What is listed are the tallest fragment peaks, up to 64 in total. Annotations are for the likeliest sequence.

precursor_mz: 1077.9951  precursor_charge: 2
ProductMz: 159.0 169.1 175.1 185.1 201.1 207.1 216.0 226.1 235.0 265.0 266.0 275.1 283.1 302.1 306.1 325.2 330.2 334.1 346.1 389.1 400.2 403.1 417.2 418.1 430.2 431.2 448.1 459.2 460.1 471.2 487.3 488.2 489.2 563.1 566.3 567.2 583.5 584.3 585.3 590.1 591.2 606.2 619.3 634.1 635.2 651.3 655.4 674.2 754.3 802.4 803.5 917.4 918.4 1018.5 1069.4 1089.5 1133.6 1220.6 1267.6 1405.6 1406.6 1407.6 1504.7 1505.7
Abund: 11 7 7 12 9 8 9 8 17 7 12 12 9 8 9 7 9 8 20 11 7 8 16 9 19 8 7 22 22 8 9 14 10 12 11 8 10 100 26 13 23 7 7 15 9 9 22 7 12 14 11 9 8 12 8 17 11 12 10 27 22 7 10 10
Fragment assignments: 283.1: y2; 430.2: y3; 487.3: y4; 584.3: y5; 655.4: y6; 802.4: y7; 917.4: y8; 1018.5: y9; 1089.5: y10; 1220.6: y11; 1405.6: y13; 1504.7: y14; 235.0: b2; 306.1: b3; 651.3: b6; 265.0: y2-H2O; 266.0: y2-NH3; 566.3: y5-H2O; 448.1: b4-H2O; 563.1: b5-NH3; 634.1: b6-NH3; 207.1: a2; 431.2: y3 M+1; 585.3: y5 M+1; 1406.6: y13 M+1; 1505.7: y14 M+1
Peptide call: YAAC[Carbamidomethyl]NAVGQMATDFAPGFQK[Label:13C(6)15N(2)]
Confidence in the match: 99%
Elemental formula: C88[13C]6H139N23[15N]2O29S2
Precursor error: +0.1 ppm
Source protein: Importin-5 (IPO5, O00410)
Position in protein: 417-436
Organism: Homo sapiens
Precursor neutral mass: 2153.976 Da

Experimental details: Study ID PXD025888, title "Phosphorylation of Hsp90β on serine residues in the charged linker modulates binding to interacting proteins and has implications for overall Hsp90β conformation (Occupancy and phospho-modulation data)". Sample species: Homo sapiens. Which instrument? Orbitrap Fusion. Fragment masses are of low resolution, good to about 0.5 m/z.